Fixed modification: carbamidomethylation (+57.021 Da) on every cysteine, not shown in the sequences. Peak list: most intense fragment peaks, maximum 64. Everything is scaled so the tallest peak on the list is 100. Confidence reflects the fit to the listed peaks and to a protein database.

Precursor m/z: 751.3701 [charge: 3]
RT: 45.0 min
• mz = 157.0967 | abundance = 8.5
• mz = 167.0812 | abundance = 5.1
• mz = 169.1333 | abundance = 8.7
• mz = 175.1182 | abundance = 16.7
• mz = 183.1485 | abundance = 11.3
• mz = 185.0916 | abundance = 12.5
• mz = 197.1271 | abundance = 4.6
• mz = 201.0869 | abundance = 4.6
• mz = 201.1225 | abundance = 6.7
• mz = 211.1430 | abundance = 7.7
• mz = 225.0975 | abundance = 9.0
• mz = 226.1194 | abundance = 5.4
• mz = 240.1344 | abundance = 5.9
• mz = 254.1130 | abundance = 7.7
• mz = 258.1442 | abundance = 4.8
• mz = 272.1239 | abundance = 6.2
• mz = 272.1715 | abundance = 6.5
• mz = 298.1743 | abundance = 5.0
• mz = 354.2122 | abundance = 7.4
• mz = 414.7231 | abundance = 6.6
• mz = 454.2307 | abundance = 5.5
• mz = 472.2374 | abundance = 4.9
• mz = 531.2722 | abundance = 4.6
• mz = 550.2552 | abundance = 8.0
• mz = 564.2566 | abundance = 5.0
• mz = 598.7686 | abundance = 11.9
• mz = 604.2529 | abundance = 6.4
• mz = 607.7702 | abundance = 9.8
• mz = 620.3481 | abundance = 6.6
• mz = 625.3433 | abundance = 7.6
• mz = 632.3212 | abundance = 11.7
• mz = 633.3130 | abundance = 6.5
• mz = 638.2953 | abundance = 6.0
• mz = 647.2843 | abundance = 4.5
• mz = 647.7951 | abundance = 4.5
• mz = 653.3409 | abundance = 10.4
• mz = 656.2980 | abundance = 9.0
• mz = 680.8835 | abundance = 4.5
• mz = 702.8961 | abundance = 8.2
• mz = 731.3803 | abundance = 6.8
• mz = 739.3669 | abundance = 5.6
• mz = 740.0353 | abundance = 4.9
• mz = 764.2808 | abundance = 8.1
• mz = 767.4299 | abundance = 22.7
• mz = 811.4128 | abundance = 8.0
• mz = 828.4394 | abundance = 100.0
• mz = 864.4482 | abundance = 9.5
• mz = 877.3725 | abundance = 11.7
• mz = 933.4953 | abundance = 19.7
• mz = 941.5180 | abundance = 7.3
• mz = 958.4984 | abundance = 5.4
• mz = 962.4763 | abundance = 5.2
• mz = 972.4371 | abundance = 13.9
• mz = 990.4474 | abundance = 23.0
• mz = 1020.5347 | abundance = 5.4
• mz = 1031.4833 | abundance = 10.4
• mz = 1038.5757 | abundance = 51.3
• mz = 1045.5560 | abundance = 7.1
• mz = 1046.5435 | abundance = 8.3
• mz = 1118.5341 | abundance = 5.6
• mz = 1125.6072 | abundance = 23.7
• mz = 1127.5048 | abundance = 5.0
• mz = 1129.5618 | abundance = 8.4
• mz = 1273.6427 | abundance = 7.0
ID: EAEHHCLLHSPIPVTCPVR 0.90
Formula: C97H154N30O28S2 | Error: -4.7 ppm | Cleavages seen: 13 of 18 | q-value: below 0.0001 | Protein match: Palmitoyl-protein thioesterase ABHD10, mitochondrial (Abhd10, Q6PE15) | Residues: 215-233 | Order not fixed by the main ion series: E1-A2, E3-H5, C16-V18
Interpreted peaks:
• mz = 157.0967 | abundance = 8.5 | ion = internal-SP-CO
• mz = 167.0812 | abundance = 5.1 | ion = internal-SP-H2O
• mz = 169.1333 | abundance = 8.7 | ion = internal-PV-CO
• mz = 175.1182 | abundance = 16.7 | ion = y1+
• mz = 183.1485 | abundance = 11.3 | ion = internal-PI-CO
• mz = 185.0916 | abundance = 12.5 | ion = internal-SP
• mz = 197.1271 | abundance = 4.6 | ion = internal-PV
• mz = 201.0869 | abundance = 4.6 | ion = b2+
• mz = 201.1225 | abundance = 6.7 | ion = internal-VT
• mz = 211.1430 | abundance = 7.7 | ion = internal-PI
• mz = 225.0975 | abundance = 9.0 | ion = internal-HS
• mz = 226.1194 | abundance = 5.4 | ion = unassigned
• mz = 240.1344 | abundance = 5.9 | ion = unassigned
• mz = 254.1130 | abundance = 7.7 | ion = unassigned
• mz = 258.1442 | abundance = 4.8 | ion = unassigned
• mz = 272.1239 | abundance = 6.2 | ion = unassigned
• mz = 272.1715 | abundance = 6.5 | ion = unassigned
• mz = 298.1743 | abundance = 5.0 | ion = internal-SPI
• mz = 354.2122 | abundance = 7.4 | ion = y3-NH3+
• mz = 414.7231 | abundance = 6.6 | ion = y7++
• mz = 454.2307 | abundance = 5.5 | ion = unassigned
• mz = 472.2374 | abundance = 4.9 | ion = unassigned
• mz = 531.2722 | abundance = 4.6 | ion = y4+
• mz = 550.2552 | abundance = 8.0 | ion = unassigned
• mz = 564.2566 | abundance = 5.0 | ion = b9++
• mz = 598.7686 | abundance = 11.9 | ion = b10-H2O++
• mz = 604.2529 | abundance = 6.4 | ion = b5+
• mz = 607.7702 | abundance = 9.8 | ion = b10++
• mz = 620.3481 | abundance = 6.6 | ion = unassigned
• mz = 625.3433 | abundance = 7.6 | ion = unassigned
• mz = 632.3212 | abundance = 11.7 | ion = y5+
• mz = 633.3130 | abundance = 6.5 | ion = unassigned
• mz = 638.2953 | abundance = 6.0 | ion = unassigned
• mz = 647.2843 | abundance = 4.5 | ion = b11-H2O++
• mz = 647.7951 | abundance = 4.5 | ion = unassigned
• mz = 653.3409 | abundance = 10.4 | ion = unassigned
• mz = 656.2980 | abundance = 9.0 | ion = b11++
• mz = 680.8835 | abundance = 4.5 | ion = unassigned
• mz = 702.8961 | abundance = 8.2 | ion = unassigned
• mz = 731.3803 | abundance = 6.8 | ion = y6+
• mz = 739.3669 | abundance = 5.6 | ion = unassigned
• mz = 740.0353 | abundance = 4.9 | ion = unassigned
• mz = 764.2808 | abundance = 8.1 | ion = b6+
• mz = 767.4299 | abundance = 22.7 | ion = unassigned
• mz = 811.4128 | abundance = 8.0 | ion = y7-NH3+
• mz = 828.4394 | abundance = 100.0 | ion = y7+
• mz = 864.4482 | abundance = 9.5 | ion = unassigned
• mz = 877.3725 | abundance = 11.7 | ion = b7+
• mz = 933.4953 | abundance = 19.7 | ion = unassigned
• mz = 941.5180 | abundance = 7.3 | ion = y8+
• mz = 958.4984 | abundance = 5.4 | ion = unassigned
• mz = 962.4763 | abundance = 5.2 | ion = unassigned
• mz = 972.4371 | abundance = 13.9 | ion = b8-H2O+
• mz = 990.4474 | abundance = 23.0 | ion = b8+
• mz = 1020.5347 | abundance = 5.4 | ion = unassigned
• mz = 1031.4833 | abundance = 10.4 | ion = unassigned
• mz = 1038.5757 | abundance = 51.3 | ion = y9+
• mz = 1045.5560 | abundance = 7.1 | ion = unassigned
• mz = 1046.5435 | abundance = 8.3 | ion = unassigned
• mz = 1118.5341 | abundance = 5.6 | ion = unassigned
• mz = 1125.6072 | abundance = 23.7 | ion = y10+
• mz = 1127.5048 | abundance = 5.0 | ion = b9+
• mz = 1129.5618 | abundance = 8.4 | ion = unassigned
• mz = 1273.6427 | abundance = 7.0 | ion = unassigned

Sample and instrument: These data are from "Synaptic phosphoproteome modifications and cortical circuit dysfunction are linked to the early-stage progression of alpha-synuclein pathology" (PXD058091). The sample was prepared from Mus musculus. Sample details: strain: C57; material: sensorimotor cortex homogenate; treatment: alpha-synuclein preformed fibrils; time: 3 months post-injection; extract: phosphopeptide enrichment (PolyMAC). Digestion: trypsin. MS2 spectra: HCD, acquired on Orbitrap Fusion Lumos.